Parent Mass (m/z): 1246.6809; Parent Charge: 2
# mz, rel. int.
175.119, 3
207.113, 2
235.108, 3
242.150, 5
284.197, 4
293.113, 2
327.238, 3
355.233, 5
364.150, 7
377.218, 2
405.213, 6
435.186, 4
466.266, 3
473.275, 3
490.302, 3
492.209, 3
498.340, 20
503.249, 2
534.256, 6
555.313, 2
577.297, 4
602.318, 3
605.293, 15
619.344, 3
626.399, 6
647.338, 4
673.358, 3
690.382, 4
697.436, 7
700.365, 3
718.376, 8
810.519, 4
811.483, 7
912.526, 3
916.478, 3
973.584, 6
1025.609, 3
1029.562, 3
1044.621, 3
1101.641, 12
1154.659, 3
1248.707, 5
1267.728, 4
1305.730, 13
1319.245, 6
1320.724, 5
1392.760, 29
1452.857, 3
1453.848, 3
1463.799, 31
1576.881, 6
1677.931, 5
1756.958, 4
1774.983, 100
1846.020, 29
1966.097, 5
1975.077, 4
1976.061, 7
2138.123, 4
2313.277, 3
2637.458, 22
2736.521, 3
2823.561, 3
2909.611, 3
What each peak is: y1+ (175.119) | internal AY-CO (207.113) | internal AY (235.108) | internal GIA (242.150) | b3+ (284.197) | internal YE (293.113) | a4+ (327.238) | b4+ (355.233) | internal AYE (364.150) | internal GIAY (405.213) | internal AYEA (435.186) | y4+ (498.340) | a6+ (619.344) | y5+ (626.399) | b6+ (647.338) | a7+ (690.382) | y6+ (697.436) | b7-H2O+ (700.365) | b7+ (718.376) | y7+ (810.519) | b9+ (916.478) | y8+ (973.584) | b10+ (1029.562) | y9+ (1044.621) | y10+ (1101.641) | y11+ (1248.707) | y12+ (1305.730) | y13+ (1392.760) | y14+ (1463.799) | y15+ (1576.881) | y16+ (1677.931) | y17-H2O+ (1756.958) | y17+ (1774.983) | y18+ (1846.020) | y19+ (1975.077) | y20+ (2138.123)
Possible peptides:
* IGIAYEAPTLASGFGAYLAQPLLR (99%)
Modifications: none | Chemical formula: C117H182N28O32 | Intensity explained: 73% | Cleavages seen: 19 of 23 | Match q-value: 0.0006 | Source protein: Proteasome subunit beta (NEMVEDRAFT_v1g167347, A7S7D6) | Location: 171-194 | Neutral mass: 2491.347 Da | Order taken from the database: I1-I3, P21-L23

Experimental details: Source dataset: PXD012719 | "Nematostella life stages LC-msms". This one is from Nematostella vectensis. The peptides result from digestion with trypsin. Instrument of acquisition: Q Exactive. Multiply charged fragments may be listed at their singly charged m/z, since the data were charge-deconvoluted.